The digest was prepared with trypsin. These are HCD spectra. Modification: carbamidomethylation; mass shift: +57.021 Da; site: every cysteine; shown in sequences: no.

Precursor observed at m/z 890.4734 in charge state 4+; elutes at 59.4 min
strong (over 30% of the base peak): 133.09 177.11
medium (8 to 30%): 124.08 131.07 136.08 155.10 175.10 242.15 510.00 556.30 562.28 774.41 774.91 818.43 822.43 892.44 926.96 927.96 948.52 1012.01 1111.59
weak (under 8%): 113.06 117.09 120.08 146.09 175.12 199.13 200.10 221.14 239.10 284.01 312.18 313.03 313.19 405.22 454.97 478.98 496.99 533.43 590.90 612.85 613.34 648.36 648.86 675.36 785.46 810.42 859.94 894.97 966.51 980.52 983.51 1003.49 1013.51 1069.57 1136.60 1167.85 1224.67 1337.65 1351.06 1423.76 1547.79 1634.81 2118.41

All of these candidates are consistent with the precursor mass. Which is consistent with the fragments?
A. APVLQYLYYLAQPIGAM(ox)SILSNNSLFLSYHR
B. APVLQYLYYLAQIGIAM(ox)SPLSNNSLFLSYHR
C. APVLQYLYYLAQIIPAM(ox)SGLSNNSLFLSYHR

Answer: B, APVLQYLYYLAQIGIAM(ox)SPLSNNSLFLSYHR.

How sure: very high, 99%
What each peak is: 120.08 immonium F; 136.08 immonium Y; 175.12 y1; 242.15 internal GIA; 312.18 y2; 313.19 internal LAQ; 405.22 internal LQY; 562.28 y4; 675.36 y5; 774.41 y13++; 774.91 y13++ isotope; 785.46 b7; 822.43 y6; 926.96 y16++; 948.52 b8; 983.51 y17++; 1003.49 y18-NH3++; 1012.01 y18++; 1111.59 b9; 1136.60 y9; 1224.67 b10; 1337.65 y11; 1423.76 b12; 1547.79 y13